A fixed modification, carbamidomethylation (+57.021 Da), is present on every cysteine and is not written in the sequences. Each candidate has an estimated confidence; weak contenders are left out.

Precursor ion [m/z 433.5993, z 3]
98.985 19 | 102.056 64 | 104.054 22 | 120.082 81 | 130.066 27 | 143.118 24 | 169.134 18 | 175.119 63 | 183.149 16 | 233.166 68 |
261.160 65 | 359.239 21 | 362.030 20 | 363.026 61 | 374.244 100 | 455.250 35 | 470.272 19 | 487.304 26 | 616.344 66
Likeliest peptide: IFILPVEQAIR [0.99]
Formula: C62H103N15O15 | Monoisotopic mass: 1297.7758 Da | Error: +0.2 ppm | Intensity explained: 70% | Bond coverage: 6 of 10 | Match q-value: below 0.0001 | From protein: Nitrogen regulatory protein P-II (Pden_4461, A1BAI1) | Measured neutral mass: 1297.776 Da | Order taken from the database: I1-F2, L4-V6, A9-I10
What each peak is: {"175.119": "y1+", "359.239": "y3+", "487.304": "y4+", "616.344": "y5+", "261.160": "b2+", "374.244": "b3+", "470.272": "y4-NH3+", "233.166": "a2+", "102.056": "imm. E", "120.082": "imm. F"}

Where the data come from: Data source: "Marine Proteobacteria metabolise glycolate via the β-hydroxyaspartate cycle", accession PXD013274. Species of origin: Paracoccus denitrificans PD1222. Sample conditions: strain: PD1222; material: cells; time: mid-exponential phase; extract: SDS lysate, tryptic peptides (SP3). The protease used was trypsin. Mass spectrometer used: Q Exactive.